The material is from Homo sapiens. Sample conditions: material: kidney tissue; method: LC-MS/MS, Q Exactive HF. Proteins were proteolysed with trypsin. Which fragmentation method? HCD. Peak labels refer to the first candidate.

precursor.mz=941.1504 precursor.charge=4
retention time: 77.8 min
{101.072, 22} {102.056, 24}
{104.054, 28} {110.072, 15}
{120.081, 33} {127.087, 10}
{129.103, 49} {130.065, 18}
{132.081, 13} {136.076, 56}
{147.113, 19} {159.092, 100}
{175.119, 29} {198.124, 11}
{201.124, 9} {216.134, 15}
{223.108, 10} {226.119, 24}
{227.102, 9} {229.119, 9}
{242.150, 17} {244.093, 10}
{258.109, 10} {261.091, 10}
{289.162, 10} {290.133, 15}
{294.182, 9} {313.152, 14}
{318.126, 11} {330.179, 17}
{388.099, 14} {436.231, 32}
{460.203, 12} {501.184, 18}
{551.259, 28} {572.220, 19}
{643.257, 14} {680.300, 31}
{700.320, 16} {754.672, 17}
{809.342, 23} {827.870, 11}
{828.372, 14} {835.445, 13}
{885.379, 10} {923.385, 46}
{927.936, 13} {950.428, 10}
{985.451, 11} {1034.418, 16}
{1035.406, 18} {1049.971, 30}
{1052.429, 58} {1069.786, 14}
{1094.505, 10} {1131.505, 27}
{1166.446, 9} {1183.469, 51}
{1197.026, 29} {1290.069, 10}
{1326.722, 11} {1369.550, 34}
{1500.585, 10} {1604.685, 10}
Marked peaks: immonium Q = 101.07 | immonium E = 102.06 | immonium M = 104.05 | immonium H = 110.07 | immonium F = 120.08 | immonium Y = 136.08 | immonium W = 159.09 | y1 = 175.12 | b2-H2O = 198.12 | internal-LS = 201.12 | b2 = 216.13 | internal-DQ = 244.09 | internal-ME = 261.09 | y2 = 289.16 | internal-MW-CO = 290.13 | internal-MW = 318.13 | y3 = 436.23 | b4 = 460.20 | y4 = 551.26 | y5 = 680.30 | b19^3 = 700.32 | b20^3 = 754.67 | y6 = 809.34 | b15^2 = 827.87 | b8-NH3 = 828.37 | y7 = 923.39 | b18^2 = 985.45 | y8-H2O = 1034.42 | y8-NH3 = 1035.41 | b19^2 = 1049.97 | y8 = 1052.43 | b20^2 = 1131.51 | y9-NH3 = 1166.45 | y9 = 1183.47 | b21^2 = 1197.03 | b22^2 = 1290.07 | y10 = 1369.55 | y11 = 1500.59
Likeliest peptide: SKEDQGLSGHDEKENPFAEYMWMENEEDFNR (prob. 98%)
PTMs: none
Chemical formula: C160H229N43O59S2
Precursor error: +1.1 ppm
Cleavages seen: 16 of 30
Taxon: Homo sapiens
Measured neutral mass: 3760.572 Da